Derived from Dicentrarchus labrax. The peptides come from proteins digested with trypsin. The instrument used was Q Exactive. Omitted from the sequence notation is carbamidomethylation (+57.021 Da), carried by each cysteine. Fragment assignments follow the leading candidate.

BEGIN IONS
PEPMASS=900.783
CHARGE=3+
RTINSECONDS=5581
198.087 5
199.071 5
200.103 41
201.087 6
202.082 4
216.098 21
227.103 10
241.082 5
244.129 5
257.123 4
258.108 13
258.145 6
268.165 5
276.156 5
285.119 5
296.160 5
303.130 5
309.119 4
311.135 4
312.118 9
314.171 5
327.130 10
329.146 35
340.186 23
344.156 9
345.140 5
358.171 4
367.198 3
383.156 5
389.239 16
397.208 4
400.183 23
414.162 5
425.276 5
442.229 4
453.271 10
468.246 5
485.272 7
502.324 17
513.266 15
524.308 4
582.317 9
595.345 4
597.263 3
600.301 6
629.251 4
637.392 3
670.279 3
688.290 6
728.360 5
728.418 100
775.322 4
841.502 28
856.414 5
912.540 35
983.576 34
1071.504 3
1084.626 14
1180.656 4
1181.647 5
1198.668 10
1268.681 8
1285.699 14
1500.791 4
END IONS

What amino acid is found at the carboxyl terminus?
Lysine, written K.

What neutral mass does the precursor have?
First m/z − 1.00728, then × 3: 2699.327 Da.

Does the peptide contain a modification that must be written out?
Nope.

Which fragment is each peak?
y2 276.156, y3 389.239, y4 502.324, y6 728.418, y7 841.502, y8 912.540, y9 983.576, y10 1084.626, y11 1198.668, y12 1285.699, y14 1500.791, b2 200.103, b3 329.146, b4 400.183, b5 513.266, b6 600.301, b7 728.360, b8 856.414, b10 1071.504, y2-H2O 258.145, y11-H2O 1180.656, y11-NH3 1181.647, y12-NH3 1268.681, b3-H2O 311.135, b3-NH3 312.118, b4-NH3 383.156, a5 485.272, internal SQ-H2O 198.087, internal EA 201.087, internal SN 202.082, internal SQ 216.098, internal PE 227.103, internal TAA 244.129, internal QQ 257.123, internal QE 258.108, internal SQS-H2O 285.119, internal EAL-H2O 296.160, internal SQS 303.130, internal EAL 314.171, internal SQE-H2O 327.130, internal LPE 340.186, internal SQQ 344.156, internal SQE 345.140, internal NTAA 358.171, internal QEAL 442.229, internal LPEL 453.271, internal PELLE 582.317

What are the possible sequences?
AQEALSQQSQESQSNTAALPELLEK 99%

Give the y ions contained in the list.
y2, y3, y4, y6, y7, y8, y9, y10, y11, y12 and y14.

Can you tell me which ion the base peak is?
You are looking at y6 at m/z 728.418, which corresponds to the last 6 residues (PELLEK), charge 1+.